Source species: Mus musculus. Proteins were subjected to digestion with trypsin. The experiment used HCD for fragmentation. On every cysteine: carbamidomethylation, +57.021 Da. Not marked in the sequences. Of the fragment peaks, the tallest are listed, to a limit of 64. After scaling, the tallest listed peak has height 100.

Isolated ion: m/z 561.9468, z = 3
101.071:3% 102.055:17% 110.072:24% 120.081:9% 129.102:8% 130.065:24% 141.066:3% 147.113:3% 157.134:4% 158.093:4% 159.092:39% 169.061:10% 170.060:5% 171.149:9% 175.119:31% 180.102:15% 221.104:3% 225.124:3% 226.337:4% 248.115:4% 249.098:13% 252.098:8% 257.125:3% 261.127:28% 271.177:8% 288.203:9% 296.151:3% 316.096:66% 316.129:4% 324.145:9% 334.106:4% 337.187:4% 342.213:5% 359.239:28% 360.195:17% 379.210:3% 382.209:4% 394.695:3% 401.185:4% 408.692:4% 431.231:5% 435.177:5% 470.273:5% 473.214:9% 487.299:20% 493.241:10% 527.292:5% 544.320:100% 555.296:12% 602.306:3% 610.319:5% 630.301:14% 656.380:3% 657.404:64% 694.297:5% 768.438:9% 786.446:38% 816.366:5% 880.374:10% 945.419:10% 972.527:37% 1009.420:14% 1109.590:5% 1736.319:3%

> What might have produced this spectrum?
{"EGM(+15.99)LQHWELGQALR": "99%"}

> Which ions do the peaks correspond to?
Q immonium at 101.071 | a(1) at 102.055 | H immonium at 110.072 | y(1)-NH3 at 158.093 | W immonium at 159.092 | b(2)-H2O at 169.061 | y(1) at 175.119 | internal GQA at 257.125 | internal M(+15.99)L at 261.127 | y(2)-NH3 at 271.177 | y(2) at 288.203 | internal HW-CO at 296.151 | b(3)-H2O at 316.096 | internal WE at 316.129 | internal HW at 324.145 | b(3) at 334.106 | y(3)-NH3 at 342.213 | y(3) at 359.239 | internal LQH at 379.210 | y(4)-NH3 at 470.273 | y(4) at 487.299 | y(5)-NH3 at 527.292 | y(5) at 544.320 | y(9)++ at 555.296 | y(10)-H2O++ at 610.319 | y(6) at 657.404 | b(6)-H2O at 694.297 | y(7)-H2O at 768.438 | y(7) at 786.446 | b(7)-H2O at 880.374 | y(8) at 972.527 | b(8)-H2O at 1009.420 | y(9) at 1109.590

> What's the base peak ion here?
You are looking at y(5) at m/z 544.320, which corresponds to the last 5 residues (GQALR), charge 1+.

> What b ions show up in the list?
b3.